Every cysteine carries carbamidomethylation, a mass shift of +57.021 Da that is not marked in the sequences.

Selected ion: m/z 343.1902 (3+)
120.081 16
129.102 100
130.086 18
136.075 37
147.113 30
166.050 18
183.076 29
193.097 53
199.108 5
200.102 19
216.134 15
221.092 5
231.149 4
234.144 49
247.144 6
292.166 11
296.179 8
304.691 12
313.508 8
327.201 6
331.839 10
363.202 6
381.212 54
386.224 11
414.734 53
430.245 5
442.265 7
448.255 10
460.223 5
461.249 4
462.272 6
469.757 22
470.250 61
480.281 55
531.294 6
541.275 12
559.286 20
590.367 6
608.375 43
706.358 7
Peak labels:
mz,ion
147.11,y1 +K
234.14,y2 +S
381.21,y3 +F
480.28,y4 +V
608.38,y5 +K
304.69,y5^2
386.22,y6^2 +Y
414.73,y7^2 +G
200.10,b2 +AQ
129.10,y1-H2O
130.09,y1-NH3
216.13,y2-H2O
363.20,y3-H2O
462.27,y4-H2O
590.37,y5-H2O
296.18,y5-NH3^2
469.76,y8-H2O^2
470.25,y8-NH3^2
183.08,b2-NH3
193.10,int(GY-CO)
221.09,int(GY)
247.14,int(VF)
292.17,int(YK)
448.26,int(GYKV)
120.08,Imm-F
136.08,Imm-Y
Putative peptide: AQGYKVFSK (0.99)
Chemical formula: C48H74N12O13
Monoisotopic mass: 1026.5498 Da
Share of listed intensity explained: 86%
Cleavages seen: 7 of 8
Protein match: BTB/POZ domain-containing protein KCTD14 (KCTD14, Q9BQ13)
Organism: Homo sapiens
Neutral mass: 1026.549 Da

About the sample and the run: Species of origin: Homo sapiens. Enzymatic digestion was performed using trypsin. Fragment ions were generated by HCD.